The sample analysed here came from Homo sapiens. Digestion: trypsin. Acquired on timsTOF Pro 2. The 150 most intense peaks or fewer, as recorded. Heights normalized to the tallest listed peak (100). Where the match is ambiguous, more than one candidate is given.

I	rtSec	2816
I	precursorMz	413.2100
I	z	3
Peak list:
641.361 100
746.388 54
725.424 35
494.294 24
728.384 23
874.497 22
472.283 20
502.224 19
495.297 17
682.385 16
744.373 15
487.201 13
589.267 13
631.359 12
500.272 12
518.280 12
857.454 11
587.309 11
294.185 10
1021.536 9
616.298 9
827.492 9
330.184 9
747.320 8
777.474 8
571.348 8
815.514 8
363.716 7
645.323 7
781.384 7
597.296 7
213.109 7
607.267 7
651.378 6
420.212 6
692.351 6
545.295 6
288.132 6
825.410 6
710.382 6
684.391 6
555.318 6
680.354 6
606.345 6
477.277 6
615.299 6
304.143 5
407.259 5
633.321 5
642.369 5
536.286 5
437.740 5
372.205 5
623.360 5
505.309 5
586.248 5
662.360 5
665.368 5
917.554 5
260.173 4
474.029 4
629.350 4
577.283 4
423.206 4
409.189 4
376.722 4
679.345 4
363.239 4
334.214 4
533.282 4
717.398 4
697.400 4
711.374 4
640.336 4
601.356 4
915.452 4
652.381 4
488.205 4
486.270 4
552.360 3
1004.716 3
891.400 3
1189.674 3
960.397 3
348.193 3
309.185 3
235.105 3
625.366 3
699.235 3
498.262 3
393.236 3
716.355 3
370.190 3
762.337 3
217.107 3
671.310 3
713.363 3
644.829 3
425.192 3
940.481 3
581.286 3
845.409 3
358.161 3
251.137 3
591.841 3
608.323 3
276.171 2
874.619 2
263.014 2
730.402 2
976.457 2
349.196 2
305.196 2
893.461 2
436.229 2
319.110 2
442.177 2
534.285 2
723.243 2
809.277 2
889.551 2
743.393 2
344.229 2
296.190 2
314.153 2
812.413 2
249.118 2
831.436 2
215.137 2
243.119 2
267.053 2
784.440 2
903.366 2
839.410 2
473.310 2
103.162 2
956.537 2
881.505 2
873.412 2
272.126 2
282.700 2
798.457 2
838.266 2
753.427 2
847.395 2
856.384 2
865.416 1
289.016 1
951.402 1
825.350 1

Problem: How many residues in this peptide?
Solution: The peptide has 10 residues.

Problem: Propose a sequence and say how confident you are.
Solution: SEFKDIEEIK, 90%

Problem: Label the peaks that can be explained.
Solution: [(304.143, "b5++"), (358.161, "internal DIE"), (372.205, "y3-NH3"), (425.192, "b7++"), (437.740, "y7++"), (487.201, "internal DIEE"), (488.205, "internal DIEE 13C"), (500.272, "y4-H2O"), (518.280, "y4"), (589.267, "b5-H2O"), (607.267, "b5"), (631.359, "y5"), (728.384, "y6-H2O"), (746.388, "y6"), (857.454, "y7-NH3"), (874.497, "y7"), (1021.536, "y8")]

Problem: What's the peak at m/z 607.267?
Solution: The ion b5 gives the peak at m/z 607.267; it corresponds to the first 5 residues (SEFKD), charge 1+.

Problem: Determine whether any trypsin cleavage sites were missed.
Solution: Count: 1. Location: after K4.